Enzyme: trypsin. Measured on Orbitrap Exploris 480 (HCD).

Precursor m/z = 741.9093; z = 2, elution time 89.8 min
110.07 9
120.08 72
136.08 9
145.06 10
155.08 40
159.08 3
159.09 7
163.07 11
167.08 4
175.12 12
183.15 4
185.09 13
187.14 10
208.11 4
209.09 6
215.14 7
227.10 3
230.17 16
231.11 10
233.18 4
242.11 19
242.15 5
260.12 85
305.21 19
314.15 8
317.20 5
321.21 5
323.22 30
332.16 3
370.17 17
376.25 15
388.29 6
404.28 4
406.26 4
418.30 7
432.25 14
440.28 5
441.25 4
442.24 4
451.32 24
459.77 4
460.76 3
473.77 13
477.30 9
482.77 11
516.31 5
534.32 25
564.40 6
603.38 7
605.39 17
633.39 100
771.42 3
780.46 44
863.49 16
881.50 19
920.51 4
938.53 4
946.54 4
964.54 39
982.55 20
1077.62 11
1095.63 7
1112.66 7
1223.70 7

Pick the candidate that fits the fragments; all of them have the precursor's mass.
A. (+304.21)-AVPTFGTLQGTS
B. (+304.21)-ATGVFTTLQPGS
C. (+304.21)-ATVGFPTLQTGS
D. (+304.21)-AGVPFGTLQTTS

B
Number of matched b and y ions: 1 for A, 11 for B, 5 for C and 1 for D.

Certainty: 0.99
Peaks accounted for: 163.07 y2 +GS, 260.12 y3 +P, 376.25 b1 +(+304.21)-A, 477.30 b2 +T, 534.32 b3 +G, 633.39 b4 +V, 780.46 b5 +F, 881.50 b6 +T, 982.55 b7 +T, 1095.63 b8 +L, 1223.70 b9 +Q, 145.06 y2-18, 242.11 y3-18, 370.17 y4-18, 516.31 b3-18, 863.49 b6-18, 964.54 b7-18, 1077.62 b8-18, 605.39 a4, 155.08 internal PG, 159.08 internal TG, 187.14 internal TL-28, 215.14 internal TL, 242.15 internal LQ, 120.08 immonium F, 305.21 tag ion